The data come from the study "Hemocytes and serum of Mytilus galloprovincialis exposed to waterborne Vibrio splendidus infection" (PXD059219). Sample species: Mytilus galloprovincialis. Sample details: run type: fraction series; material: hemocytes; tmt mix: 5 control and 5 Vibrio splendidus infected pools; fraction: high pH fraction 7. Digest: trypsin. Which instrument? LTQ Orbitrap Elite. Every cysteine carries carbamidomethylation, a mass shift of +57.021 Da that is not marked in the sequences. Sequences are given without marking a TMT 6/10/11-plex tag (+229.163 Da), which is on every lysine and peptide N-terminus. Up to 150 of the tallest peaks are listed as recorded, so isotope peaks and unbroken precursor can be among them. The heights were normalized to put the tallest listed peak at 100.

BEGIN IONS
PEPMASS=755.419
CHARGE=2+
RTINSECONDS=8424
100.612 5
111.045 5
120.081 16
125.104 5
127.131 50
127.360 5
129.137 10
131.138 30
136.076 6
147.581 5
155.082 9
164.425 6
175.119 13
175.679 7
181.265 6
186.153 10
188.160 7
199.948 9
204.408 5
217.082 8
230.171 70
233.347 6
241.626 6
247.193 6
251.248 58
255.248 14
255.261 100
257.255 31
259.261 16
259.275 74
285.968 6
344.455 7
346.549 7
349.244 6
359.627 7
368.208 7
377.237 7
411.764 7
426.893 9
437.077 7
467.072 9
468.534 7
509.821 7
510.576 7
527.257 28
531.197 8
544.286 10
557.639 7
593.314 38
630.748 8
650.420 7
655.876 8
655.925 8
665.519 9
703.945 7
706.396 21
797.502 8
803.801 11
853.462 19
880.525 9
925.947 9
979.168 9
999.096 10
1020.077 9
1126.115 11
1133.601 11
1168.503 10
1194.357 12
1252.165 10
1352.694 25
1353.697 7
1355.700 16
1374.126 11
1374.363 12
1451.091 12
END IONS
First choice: FSEIFIPGSQR
Confidence: near certain, 99%
Competing matches: none
Chemical formula: C67[13C]4H109N16[15N]O19 | Calculated mass: 1508.8190 Da | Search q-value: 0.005 | From protein: Glycerol-3-phosphate dehydrogenase [NAD(+)] (MGAL_10B089656, A0A8B6H6J5) | Position in protein: 239-249 | Protein's organism: Mytilus galloprovincialis | Neutral mass: 1508.823 Da | Residues the ladder does not order: S2-E3, P7-Q10
Annotated peaks:
230.171  cleaved tag
127.131  tag reporter
593.314  b3
131.138  tag reporter
527.257  y5-NH3
706.396  b4
853.462  b5
120.081  imm F
175.119  y1
1133.601  y10
544.286  y5
129.137  tag reporter
377.237  b1
349.244  a1